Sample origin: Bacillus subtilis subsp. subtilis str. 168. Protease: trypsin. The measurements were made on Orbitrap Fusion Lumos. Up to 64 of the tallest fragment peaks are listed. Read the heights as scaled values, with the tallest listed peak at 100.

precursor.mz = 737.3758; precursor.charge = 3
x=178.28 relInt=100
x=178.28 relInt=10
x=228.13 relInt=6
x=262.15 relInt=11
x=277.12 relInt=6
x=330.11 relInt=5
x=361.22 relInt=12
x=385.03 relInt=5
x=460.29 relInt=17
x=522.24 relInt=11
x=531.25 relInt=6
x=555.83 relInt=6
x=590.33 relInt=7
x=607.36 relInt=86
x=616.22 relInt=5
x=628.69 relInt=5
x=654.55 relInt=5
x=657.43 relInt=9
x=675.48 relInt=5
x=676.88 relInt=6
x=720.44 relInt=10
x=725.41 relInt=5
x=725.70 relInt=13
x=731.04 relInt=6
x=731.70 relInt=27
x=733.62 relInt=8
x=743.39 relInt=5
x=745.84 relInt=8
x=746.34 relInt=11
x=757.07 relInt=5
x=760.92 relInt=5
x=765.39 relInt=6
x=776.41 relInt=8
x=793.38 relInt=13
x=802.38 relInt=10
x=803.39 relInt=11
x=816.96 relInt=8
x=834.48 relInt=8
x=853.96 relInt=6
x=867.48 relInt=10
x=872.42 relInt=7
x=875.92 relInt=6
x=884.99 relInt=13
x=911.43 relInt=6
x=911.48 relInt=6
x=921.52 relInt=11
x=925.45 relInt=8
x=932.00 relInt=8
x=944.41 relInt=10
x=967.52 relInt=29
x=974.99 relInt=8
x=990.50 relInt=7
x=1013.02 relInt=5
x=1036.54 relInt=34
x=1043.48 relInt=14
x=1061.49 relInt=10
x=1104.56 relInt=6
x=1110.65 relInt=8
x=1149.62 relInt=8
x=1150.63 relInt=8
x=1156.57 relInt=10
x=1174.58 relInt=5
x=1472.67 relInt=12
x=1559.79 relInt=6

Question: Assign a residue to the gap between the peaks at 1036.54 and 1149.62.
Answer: The distance between the peaks is 113.08, which fits the residue mass of leucine or isoleucine (L/I), 113.08.

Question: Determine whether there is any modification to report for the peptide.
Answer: Yes, namely oxidation on M2.

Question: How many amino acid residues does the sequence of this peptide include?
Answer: Length: 19 residues.

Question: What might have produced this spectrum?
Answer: EM[Oxidation]AETLRDVIDSNIFVVSR
Confidence in the match: 0.99
Also possible: nothing close

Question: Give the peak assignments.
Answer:
228.13 internal-NI
262.15 y2
330.11 b3-H2O
361.22 y3
460.29 y4
522.24 b9-H2O(2+)
531.25 b9(2+)
590.33 y5-NH3
607.36 y5
720.44 y6
731.70 prec-NH3(3+)
745.84 b13(2+)
746.34 b13(2+) iso1
793.38 b14-H2O(2+)
802.38 b14(2+)
816.96 y14(2+)
834.48 y7
867.48 y15(2+)
875.92 b15(2+)
921.52 y8
925.45 b16(2+)
932.00 y16(2+)
944.41 b8-H2O
967.52 y17(2+)
974.99 b17(2+)
1036.54 y9
1043.48 b9-H2O
1061.49 b9
1149.62 y10
1150.63 y10 iso1
1156.57 b10-H2O
1174.58 b10
1472.67 b13-H2O